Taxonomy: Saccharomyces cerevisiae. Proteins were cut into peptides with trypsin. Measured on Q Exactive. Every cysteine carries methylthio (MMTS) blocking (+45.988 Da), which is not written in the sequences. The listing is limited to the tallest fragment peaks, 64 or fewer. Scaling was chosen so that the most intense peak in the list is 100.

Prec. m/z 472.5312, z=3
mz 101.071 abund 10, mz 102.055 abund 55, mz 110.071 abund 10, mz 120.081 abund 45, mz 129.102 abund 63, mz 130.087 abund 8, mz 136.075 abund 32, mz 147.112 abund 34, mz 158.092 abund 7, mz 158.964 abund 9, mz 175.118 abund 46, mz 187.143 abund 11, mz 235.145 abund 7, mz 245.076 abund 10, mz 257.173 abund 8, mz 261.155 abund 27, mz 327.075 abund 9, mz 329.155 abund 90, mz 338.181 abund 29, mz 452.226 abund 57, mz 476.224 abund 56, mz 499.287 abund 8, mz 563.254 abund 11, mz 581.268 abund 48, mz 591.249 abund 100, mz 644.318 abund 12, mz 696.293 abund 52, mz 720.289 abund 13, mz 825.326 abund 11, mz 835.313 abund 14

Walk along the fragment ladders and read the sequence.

The neutral mass of the precursor (m/z 472.5312, 3+) is 1414.572 Da.

With water plus a proton (19.018) as the starting point, the y ladder from the C-terminus reads:
y1 175.118: +156.100 = R
y2 338.181: +163.063 = Y
y3 452.226: +114.045 = N
y4 581.268: +129.042 = E
y5 696.293: +115.025 = D
y6 825.326: +129.033 = E
The whole peptide (MH+) lies 590.25 above the last y ion, matching residues left unassigned

b ions in order from the N-terminus, measured from a proton (1.007):
b ion 329.155: +328.148 = residues left unassigned
b ion 476.224: +147.069 = F
b ion 591.249: +115.025 = D
b ion 720.289: +129.040 = E
b ion 835.313: +115.024 = D

Partial sequence: [gap 328.148]FDEDENYR.

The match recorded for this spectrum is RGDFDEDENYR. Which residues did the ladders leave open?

The gap of 328.148 is RGD, calculated 328.150.
Peptide mass: 1414.575 Da (calculated).

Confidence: almost certain, 99%
Marked peaks: 102.055 is Imm-E, 120.081 is Imm-F, 136.075 is Imm-Y, 158.092 is y1-NH3, 175.118 is y1, 245.076 is int(DE), 329.155 is b3, 338.181 is y2, 452.226 is y3, 476.224 is b4, 563.254 is y4-H2O, 581.268 is y4, 591.249 is b5, 696.293 is y5, 720.289 is b6, 825.326 is y6, 835.313 is b7